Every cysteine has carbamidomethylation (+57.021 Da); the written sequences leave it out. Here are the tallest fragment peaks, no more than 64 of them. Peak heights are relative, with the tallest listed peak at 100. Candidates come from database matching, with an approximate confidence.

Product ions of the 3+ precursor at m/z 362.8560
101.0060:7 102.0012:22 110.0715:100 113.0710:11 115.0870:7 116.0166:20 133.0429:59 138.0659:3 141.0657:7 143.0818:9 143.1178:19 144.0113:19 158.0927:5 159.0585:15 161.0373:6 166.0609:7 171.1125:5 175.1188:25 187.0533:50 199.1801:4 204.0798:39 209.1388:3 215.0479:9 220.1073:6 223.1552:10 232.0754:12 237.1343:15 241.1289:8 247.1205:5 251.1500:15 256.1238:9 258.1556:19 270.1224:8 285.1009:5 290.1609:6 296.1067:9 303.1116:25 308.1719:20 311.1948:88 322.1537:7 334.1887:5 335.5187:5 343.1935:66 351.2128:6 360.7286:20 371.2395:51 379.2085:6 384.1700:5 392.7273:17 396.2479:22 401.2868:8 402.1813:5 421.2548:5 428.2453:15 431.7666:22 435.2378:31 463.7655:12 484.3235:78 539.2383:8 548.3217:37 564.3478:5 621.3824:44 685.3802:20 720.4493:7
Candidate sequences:
* CAAVHLLM(+15.99)R, confident
Mods: oxidation on M8; Chemical formula: C45H79N15O12S2; Calculated monoisotopic mass: 1085.5474 Da; Share of listed intensity explained: 79%; Bonds covered: 8 of 8; Observed mass: 1085.546 Da; Order not shown by the fragments: none
Assignments: 110.07 -> imm. H; 115.09 -> int AA-CO; 133.04 -> a1; 143.08 -> int AA; 143.12 -> int AV-CO; 158.09 -> y1-NH3; 171.11 -> int AV; 175.12 -> y1; 204.08 -> a2; 209.14 -> int VH-CO; 223.16 -> int HL-CO; 232.08 -> b2; 237.13 -> int VH; 251.15 -> int HL; 258.16 -> y2-CH4SO; 270.12 -> b5²⁺; 285.10 -> b3-H2O; 303.11 -> b3; 308.17 -> int AVH; 311.19 -> y5-CH4SO²⁺; 322.15 -> y2; 343.19 -> y5²⁺; 360.73 -> y6-CH4SO²⁺; 371.24 -> y3-CH4SO; 379.21 -> int AAVH; 384.17 -> b4-H2O; 392.73 -> y6²⁺; 396.25 -> y7-CH4SO²⁺; 402.18 -> b4; 421.25 -> int AVHL; 428.25 -> y7²⁺; 431.77 -> y8-CH4SO²⁺; 435.24 -> y3; 463.77 -> y8²⁺; 484.32 -> y4-CH4SO; 539.24 -> b5; 548.32 -> y4; 621.38 -> y5-CH4SO; 685.38 -> y5; 720.45 -> y6-CH4SO

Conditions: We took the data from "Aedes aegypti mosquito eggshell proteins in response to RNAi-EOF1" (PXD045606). Organism(s): Aedes aegypti aegypti. Protein digestion was performed with trypsin. MS used: Q Exactive Plus.